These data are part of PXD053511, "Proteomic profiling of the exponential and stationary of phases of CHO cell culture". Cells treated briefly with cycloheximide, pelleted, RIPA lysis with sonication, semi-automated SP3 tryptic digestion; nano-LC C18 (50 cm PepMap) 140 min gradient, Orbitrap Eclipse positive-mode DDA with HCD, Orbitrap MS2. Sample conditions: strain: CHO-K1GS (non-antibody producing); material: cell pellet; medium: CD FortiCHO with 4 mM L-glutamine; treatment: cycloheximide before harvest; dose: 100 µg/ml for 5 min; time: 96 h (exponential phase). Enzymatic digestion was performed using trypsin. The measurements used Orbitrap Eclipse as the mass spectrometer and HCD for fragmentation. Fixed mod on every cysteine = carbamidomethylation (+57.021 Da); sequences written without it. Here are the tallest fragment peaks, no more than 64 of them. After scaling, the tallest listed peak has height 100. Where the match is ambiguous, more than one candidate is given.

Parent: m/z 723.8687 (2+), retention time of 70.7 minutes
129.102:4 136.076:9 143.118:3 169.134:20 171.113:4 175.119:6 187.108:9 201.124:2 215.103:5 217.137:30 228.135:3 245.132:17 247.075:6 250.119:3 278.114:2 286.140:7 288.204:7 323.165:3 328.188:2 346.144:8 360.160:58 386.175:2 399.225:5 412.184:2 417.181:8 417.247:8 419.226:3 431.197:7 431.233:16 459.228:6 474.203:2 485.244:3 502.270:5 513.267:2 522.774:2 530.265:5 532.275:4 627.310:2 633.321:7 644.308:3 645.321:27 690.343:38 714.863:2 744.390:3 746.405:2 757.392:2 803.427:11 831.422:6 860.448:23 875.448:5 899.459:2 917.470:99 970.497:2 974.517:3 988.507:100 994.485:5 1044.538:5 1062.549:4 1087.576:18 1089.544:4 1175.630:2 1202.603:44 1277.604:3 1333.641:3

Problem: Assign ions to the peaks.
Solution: 988.507 -> y10, 917.470 -> y9, 360.160 -> b3, 1202.603 -> y12, 690.343 -> y6, 217.137 -> a2, 860.448 -> y8, 1087.576 -> y11, 245.132 -> b2, 431.233 -> a4, 803.427 -> y7, 187.108 -> DV-CO internal, 346.144 -> MDV internal, 417.247 -> y3, 417.181 -> MDVA internal, 633.321 -> y5, 286.140 -> DVA internal, 288.204 -> y2, 459.228 -> b4, 175.119 -> y1, 247.075 -> MD internal, 215.103 -> DV internal, 530.265 -> b5, 502.270 -> a5, 171.113 -> VA internal, 532.275 -> y4, 1333.641 -> y13, 143.118 -> VA-CO internal, 228.135 -> VAG internal, 644.308 -> b7, 970.497 -> y10-H2O, 899.459 -> y9-H2O, 714.863 -> p-H2O++, 757.392 -> b8

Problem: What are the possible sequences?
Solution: LMDVAGGLGTDELR [99%]
Likely also present: NYIKVDELSLYSVPEGQSK, 3+, precursor 723.71. Ions: 278.114 -> b2, 419.226 -> y4, 645.321 -> y6, 744.390 -> y7, 831.422 -> y8, 994.485 -> y9, 1062.549 -> b9, 1175.630 -> b10